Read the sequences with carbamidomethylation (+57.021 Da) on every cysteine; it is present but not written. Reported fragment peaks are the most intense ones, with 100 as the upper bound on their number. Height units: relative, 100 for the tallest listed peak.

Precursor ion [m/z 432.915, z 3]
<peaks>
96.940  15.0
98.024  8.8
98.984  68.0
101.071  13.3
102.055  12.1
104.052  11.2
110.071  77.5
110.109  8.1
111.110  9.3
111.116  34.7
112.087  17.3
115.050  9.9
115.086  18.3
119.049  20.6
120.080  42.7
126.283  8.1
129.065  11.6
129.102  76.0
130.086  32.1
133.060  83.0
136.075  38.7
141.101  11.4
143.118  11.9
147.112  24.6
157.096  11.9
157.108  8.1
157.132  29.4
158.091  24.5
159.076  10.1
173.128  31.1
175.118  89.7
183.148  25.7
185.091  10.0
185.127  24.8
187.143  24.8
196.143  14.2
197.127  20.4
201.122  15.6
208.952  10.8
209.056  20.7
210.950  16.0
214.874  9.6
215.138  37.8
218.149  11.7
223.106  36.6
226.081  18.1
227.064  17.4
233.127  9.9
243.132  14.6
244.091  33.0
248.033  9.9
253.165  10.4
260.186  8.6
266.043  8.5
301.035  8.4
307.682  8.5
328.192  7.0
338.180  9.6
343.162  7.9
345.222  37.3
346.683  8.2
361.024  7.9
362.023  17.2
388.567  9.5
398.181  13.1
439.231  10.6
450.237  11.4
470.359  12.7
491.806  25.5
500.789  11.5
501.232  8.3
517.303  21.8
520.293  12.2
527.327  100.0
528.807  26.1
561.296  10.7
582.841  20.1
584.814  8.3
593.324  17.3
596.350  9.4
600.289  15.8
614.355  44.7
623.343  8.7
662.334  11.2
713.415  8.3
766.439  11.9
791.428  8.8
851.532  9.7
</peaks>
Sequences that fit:
1. DQALRVPSAALR, probability 0.90
Modifications: none
Elemental formula: C55H97N19O17
Calculated mass: 1295.7310 Da
Bonds covered: 6 of 11
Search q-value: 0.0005
Source protein: Putative Efflux transporter, RND family, MFP subunit, Macrolide-specific efflux protein (macA, A0A0K2G941)
Location: 302-313
Stretches of unproven order: D1-Q2, L4-R5, S8-L11
Fragment ions:
101.071: imm(Q)
112.087: imm(R-NH3)
157.108: y1-H2O
158.091: y1-NH3
175.118: y1
226.081: b2-H2O
227.064: b2-NH3
244.091: b2
307.682: y6++
491.806: y9++
517.303: y5
527.327: y10++
582.841: y11-NH3++
596.350: y6-H2O
614.355: y6
713.415: y7

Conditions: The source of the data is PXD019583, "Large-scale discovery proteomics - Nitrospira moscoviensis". Source organism: Nitrospira moscoviensis. Conditions of this sample: run type: fraction series; strain: M-1; genome: NZ_CP011801.1; material: cells; medium: NOB mineral salts medium with nitrite; setting: membrane bioreactor, steady state; extract: soluble protein fraction, high pH reversed-phase fractionated; fraction: high pH fraction 4. The enzyme used for digestion was trypsin. Instrument used: Q Exactive.